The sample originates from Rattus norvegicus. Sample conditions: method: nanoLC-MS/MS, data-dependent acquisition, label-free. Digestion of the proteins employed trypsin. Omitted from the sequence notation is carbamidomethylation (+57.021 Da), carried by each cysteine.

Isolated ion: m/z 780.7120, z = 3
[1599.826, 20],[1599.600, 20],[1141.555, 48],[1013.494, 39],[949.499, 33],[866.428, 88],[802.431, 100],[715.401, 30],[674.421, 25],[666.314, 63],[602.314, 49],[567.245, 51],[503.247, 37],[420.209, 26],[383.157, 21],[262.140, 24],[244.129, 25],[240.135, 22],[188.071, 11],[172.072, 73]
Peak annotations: 802.431 [y8-CH4SO], 866.428 [y8], 172.072 [b2], 666.314 [y6], 567.245 [y5], 602.314 [y6-CH4SO], 1141.555 [b11], 1013.494 [y9], 503.247 [y5-CH4SO], 949.499 [y9-CH4SO], 715.401 [y7-CH4SO], 420.209 [y4], 244.129 [y2-H2O], 262.140 [y2], 383.157 [b4-NH3]
Best candidate: GNLDVDKLNGDWFSIVM[Oxidation]ASDK
How sure: high
Mods: oxidation on M17
Error: +1.6 ppm
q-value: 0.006
Order taken from the database: G1-N2, L3-D11, S14-I15, A18-S19, D20-K21